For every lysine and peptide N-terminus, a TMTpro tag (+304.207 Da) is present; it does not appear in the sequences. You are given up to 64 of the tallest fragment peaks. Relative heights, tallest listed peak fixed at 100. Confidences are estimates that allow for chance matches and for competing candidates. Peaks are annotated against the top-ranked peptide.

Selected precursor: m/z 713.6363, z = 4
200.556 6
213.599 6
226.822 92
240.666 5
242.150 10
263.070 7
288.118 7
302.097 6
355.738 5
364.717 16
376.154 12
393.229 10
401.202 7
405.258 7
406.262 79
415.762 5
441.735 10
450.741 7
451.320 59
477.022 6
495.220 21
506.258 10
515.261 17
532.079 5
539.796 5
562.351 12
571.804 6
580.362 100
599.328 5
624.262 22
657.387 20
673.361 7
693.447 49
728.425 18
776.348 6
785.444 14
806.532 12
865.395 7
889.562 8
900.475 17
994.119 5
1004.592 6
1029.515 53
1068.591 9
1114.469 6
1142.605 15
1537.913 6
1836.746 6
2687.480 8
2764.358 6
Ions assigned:
mz,ion
451.320,y1+
580.362,y2+
693.447,y3+
806.532,y4+
1068.591,y6+
406.262,b1+
657.387,b4+
728.425,b5+
785.444,b6+
900.475,b7+
1029.515,b8+
1142.605,b9+
562.351,y2-H2O+
889.562,y5-CH4SO+
1004.592,y6-CH4SO+
242.150,int. IQ
263.070,int. DM(ox)
288.118,int. TDA
302.097,int. GDE
376.154,int. IDM(ox)
401.202,int. LTDA
495.220,int. PPGAGD
Peptide call: TPPGAGDEIQLTDAIDM(ox)LIEK
Confidence: confident
Modified residues: oxidation on M17 | Precursor mass error: -0.7 ppm | Bonds covered: 12 of 20 | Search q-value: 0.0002 | Observed mass: 2850.516 Da | Stretches of unproven order: P2-G4, Q10-I15, D16-M17

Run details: Proteins were digested with trypsin. MS/MS acquired on Orbitrap Fusion Lumos.